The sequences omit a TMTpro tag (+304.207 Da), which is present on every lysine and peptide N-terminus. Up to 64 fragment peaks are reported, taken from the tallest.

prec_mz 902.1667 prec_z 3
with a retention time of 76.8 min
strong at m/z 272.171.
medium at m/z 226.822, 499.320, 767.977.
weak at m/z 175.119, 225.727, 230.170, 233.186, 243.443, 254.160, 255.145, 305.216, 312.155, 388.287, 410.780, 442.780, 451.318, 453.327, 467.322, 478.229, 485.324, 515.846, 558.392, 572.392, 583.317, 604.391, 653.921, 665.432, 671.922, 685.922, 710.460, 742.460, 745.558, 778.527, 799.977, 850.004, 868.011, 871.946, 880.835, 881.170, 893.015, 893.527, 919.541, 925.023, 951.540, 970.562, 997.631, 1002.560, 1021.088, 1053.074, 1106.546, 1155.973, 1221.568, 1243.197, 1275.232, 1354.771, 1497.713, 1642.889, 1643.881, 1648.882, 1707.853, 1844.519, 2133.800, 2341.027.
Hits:
1. M[Oxidation]KLPIYLDYSATTPVDPR, 99%
Molecular formula: C111[13C]14H200N24[15N]4O35S | Calculated monoisotopic mass: 2703.4803 Da | Share of listed intensity explained: 58% | Bonds covered: 10 of 17 | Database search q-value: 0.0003 | Precursor neutral mass: 2703.478 Da
Peak annotations: y1 at 175.119, y2-H2O at 254.160, y2-NH3 at 255.145, y2 at 272.171, cleaved tag at 305.216, int PVD at 312.155, b2^2+ at 442.780, b3^2+ at 499.320, y5 at 583.317, b5^2+ at 604.391, b6^2+ at 685.922, b7^2+ at 742.460, b8^2+ at 799.977, precursor-CH4SO^3+ at 880.835, b10^2+ at 925.023, b11-H2O^2+ at 951.540, b3 at 997.631, b12-NH3^2+ at 1002.560, b13-NH3^2+ at 1053.074, y10 at 1106.546, y11 at 1221.568, y13 at 1497.713, y15 at 1707.853

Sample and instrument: The protease here was trypsin. Spectrometer: Orbitrap Fusion Lumos.